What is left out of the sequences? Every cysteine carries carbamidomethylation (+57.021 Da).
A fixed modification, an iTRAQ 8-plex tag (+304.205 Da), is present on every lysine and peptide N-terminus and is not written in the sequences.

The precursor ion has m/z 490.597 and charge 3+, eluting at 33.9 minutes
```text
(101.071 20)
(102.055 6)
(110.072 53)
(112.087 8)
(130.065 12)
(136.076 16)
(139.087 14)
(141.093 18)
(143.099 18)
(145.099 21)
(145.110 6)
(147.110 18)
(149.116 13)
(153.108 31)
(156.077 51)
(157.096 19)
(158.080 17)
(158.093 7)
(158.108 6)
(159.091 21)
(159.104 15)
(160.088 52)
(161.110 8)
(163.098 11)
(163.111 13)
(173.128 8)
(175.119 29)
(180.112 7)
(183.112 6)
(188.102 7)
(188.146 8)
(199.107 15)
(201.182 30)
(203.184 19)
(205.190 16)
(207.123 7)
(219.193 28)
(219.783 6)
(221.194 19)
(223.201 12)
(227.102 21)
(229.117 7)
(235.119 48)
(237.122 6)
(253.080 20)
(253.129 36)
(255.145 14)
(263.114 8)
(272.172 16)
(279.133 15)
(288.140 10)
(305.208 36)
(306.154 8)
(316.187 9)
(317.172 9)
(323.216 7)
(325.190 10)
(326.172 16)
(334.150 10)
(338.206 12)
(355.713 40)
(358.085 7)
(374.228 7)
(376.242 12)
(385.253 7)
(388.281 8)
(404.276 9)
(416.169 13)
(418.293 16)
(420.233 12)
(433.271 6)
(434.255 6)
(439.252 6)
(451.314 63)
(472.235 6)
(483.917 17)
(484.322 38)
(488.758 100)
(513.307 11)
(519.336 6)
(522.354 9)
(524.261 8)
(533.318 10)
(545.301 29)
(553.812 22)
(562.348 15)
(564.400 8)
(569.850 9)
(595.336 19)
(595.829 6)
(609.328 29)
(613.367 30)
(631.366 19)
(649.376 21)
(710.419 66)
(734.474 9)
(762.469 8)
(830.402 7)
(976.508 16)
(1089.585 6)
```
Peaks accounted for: 156.08 = y1 +H, 253.13 = y2 +P, 404.28 = b1 +V, 338.21 = b3++ +RD, 976.51 = b5 +WD, 488.76 = b5++, 1089.59 = b6 +L, 545.30 = b6++, 609.33 = b7++ +Q, 235.12 = y2-H2O, 101.07 = immonium Q, 110.07 = immonium H, 112.09 = immonium R-NH3, 159.09 = immonium W, 305.21 = whole tag
Matches:
  VRDWDLQPH - almost certain, 98%
Modifications: only the fixed ones | Elemental formula: C59[13C]7H100N19[15N]O18 | Calculated mass: 1468.7730 Da | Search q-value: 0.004 | Observed mass: 1468.769 Da | Termini: one end was not made by the enzyme | Order taken from the database: R2-D3, W4-D5

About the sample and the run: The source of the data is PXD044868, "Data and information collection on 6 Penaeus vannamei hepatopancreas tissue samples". The sample was taken from Penaeus vannamei. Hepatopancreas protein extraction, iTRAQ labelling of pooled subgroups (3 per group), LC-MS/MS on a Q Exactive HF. Sample conditions: material: hepatopancreas; treatment: white spot syndrome virus infection; time: 12 h post infection. Proteolysis was carried out with trypsin. Instrument | Q Exactive HF.